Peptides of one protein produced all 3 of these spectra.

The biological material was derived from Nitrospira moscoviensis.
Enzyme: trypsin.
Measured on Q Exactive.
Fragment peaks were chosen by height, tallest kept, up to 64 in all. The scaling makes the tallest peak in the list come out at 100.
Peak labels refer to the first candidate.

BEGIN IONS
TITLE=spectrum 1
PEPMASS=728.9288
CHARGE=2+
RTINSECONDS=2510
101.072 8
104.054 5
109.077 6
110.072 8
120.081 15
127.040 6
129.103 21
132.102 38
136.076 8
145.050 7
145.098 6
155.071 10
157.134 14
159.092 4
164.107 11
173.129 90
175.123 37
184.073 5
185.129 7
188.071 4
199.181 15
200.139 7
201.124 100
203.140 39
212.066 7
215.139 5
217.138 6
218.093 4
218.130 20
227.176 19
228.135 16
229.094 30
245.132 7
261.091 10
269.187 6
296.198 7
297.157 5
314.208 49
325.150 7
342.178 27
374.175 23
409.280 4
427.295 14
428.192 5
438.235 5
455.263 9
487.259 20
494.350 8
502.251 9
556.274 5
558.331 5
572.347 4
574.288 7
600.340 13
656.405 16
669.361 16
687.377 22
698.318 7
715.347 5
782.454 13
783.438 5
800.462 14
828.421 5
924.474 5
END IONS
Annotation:
mz,ion
132.102,y(1)
203.140,y(2)
201.124,b(2)
314.208,b(3)
427.295,b(4)
558.331,b(5)
687.377,b(6)
800.462,b(7)
185.129,y(2)-18
296.198,b(3)-18
409.280,b(4)-18
669.361,b(6)-18
782.454,b(7)-18
173.129,a(2)
199.181,internal II-28
200.139,internal IN-28
217.138,internal IM-28
227.176,internal II
228.135,internal IN
229.094,internal NN
245.132,internal IM
261.091,internal ME
342.178,internal INN
374.175,internal IME
455.263,internal LINN
487.259,internal IIME
104.054,Imm-M
Assignment: TVIIMELINNIAL
Confidence: high, 99%
Alternative assignments: none

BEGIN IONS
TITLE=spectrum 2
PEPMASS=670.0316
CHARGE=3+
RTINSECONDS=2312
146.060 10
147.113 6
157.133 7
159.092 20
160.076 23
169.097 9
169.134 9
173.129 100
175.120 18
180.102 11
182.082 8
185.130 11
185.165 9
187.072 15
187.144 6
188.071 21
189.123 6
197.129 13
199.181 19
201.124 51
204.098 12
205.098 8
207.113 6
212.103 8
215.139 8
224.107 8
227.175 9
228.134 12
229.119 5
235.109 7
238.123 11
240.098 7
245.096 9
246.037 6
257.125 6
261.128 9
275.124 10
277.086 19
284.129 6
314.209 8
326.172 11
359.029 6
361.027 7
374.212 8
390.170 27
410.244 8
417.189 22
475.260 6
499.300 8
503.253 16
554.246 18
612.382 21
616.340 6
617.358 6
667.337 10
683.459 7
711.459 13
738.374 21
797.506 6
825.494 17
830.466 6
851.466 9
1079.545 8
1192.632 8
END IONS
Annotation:
mz,ion
417.189,y(4)
554.246,y(5)
667.337,y(6)
738.374,y(7)
851.466,y(8)
1079.545,y(10)
1192.632,y(11)
201.124,b(2)
314.209,b(3)
205.098,y(2)-18
173.129,a(2)
374.212,internal IIM[Oxidation]
390.170,internal IM[Oxidation]E
503.253,internal IIM[Oxidation]E
Assignment: TVIIM[Oxidation]ELINNIALHHGGF
Confidence: high, 99%
Alternative assignments: none

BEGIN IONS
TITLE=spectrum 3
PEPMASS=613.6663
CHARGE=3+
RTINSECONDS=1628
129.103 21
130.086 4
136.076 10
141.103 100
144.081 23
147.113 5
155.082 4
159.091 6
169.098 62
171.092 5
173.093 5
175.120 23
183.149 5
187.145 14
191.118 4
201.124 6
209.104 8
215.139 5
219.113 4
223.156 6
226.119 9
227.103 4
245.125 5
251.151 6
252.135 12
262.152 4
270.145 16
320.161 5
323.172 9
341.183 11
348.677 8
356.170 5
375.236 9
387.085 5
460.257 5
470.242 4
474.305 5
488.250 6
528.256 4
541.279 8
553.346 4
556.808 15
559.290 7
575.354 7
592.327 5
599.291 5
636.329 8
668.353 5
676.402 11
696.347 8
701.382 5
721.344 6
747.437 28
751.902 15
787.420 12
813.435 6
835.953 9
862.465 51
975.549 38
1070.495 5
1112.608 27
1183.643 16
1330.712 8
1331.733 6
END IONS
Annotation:
mz,ion
175.120,y(1)
262.152,y(2)
375.236,y(3)
474.305,y(4)
575.354,y(5)
676.402,y(6)
747.437,y(7)
862.465,y(8)
975.549,y(9)
1112.608,y(10)
556.808,y(10)^2
1183.643,y(11)
592.327,y(11)^2
1330.712,y(12)
701.382,y(13)^2
751.902,y(14)^2
787.420,y(15)^2
835.953,y(16)^2
169.098,b(2)
245.125,y(2)-17
141.103,a(2)
155.082,internal AT-18
173.093,internal AT
191.118,internal AF-28
201.124,internal TV
209.104,internal AH
219.113,internal AF
223.156,internal HL-28
251.151,internal HL
252.135,internal PAT-18
270.145,internal PAT
320.161,internal TAF
341.183,internal APAT
356.170,internal FAH
488.250,internal PATAF
559.290,internal PATAFA
Assignment: PAPATAFAHLDATTVLSR
Confidence: high, 99%
Alternative assignments: none

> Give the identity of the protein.
ATP synthase subunit beta (atpD, A0A0K2G7Z8).

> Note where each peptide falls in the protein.
TVIIMELINNIAL (165-177), TVIIMELINNIALHHGGF (165-182), PAPATAFAHLDATTVLSR (323-340).

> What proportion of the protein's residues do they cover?
36 of 480 residues covered (8%).